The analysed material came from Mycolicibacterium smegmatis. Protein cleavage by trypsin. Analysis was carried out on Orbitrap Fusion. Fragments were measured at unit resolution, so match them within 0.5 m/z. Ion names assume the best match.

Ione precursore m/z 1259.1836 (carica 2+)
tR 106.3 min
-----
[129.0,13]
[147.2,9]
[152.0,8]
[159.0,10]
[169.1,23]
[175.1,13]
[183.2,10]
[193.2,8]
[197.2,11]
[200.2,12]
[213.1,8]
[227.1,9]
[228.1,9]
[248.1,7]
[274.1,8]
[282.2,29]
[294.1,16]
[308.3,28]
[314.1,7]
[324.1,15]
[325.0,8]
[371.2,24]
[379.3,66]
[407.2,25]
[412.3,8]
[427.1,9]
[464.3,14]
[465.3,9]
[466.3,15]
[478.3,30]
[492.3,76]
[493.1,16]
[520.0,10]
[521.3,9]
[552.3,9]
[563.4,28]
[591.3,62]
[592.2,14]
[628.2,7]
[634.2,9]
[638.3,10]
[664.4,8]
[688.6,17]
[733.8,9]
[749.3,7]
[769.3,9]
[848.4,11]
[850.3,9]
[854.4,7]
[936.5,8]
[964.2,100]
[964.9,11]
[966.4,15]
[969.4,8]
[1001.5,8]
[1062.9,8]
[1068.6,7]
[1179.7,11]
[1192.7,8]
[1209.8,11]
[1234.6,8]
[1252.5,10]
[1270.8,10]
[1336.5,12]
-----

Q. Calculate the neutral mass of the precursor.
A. The calculation (m/z − 1.00728) × 2 returns 2516.353 Da.

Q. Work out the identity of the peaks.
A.
mz,ion
147.2,y1 +K
248.1,y2 +T
466.3,y4 +AF
638.3,y6 +GD
966.4,y10
1192.7,y12 +IL
964.2,y19²⁺
1209.8,y24²⁺
197.2,b2 +VP
294.1,b3 +P
407.2,b4 +L
478.3,b5 +A
591.3,b6 +L
688.6,b7 +P
129.0,y1-H2O
169.1,a2
379.3,a4
563.4,a6
592.2,b6 iso1

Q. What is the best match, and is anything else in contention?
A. VPPLALPPEPQDAILGGLTGDAFTK - 99%